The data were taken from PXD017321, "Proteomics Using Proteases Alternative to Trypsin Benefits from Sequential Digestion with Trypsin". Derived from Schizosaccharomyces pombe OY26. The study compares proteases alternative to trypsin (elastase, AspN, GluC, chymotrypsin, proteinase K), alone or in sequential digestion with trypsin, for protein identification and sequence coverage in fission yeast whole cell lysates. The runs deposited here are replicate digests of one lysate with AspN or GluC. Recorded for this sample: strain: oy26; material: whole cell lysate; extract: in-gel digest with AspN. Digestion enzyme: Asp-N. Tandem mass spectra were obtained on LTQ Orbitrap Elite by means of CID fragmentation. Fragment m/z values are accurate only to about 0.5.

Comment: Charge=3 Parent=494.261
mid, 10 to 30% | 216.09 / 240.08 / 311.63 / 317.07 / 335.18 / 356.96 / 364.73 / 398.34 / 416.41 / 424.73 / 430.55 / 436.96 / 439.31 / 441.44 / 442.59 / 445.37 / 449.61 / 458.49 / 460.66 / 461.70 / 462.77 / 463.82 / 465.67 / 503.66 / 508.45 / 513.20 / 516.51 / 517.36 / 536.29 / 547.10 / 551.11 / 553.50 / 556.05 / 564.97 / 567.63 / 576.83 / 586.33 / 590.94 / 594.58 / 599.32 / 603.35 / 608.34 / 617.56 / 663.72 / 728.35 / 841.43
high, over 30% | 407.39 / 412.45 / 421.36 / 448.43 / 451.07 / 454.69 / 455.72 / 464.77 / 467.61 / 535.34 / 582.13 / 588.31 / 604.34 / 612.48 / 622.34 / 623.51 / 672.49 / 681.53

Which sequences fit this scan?
EKAKC(cam)ELSSLSKT (confidence 99%)

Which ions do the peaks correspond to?
311.63 = y6 2+; 335.18 = y3; 430.55 = b7 2+; 439.31 = b4-H2O; 448.43 = y4; 454.69 = b12 3+; 517.36 = b9 2+ or y5-H2O; 535.34 = y5; 536.29 = y5 isotope; 576.83 = y10 2+; 599.32 = b5-H2O; 612.48 = y11 2+; 622.34 = y6; 623.51 = y6 isotope; 681.53 = b12 2+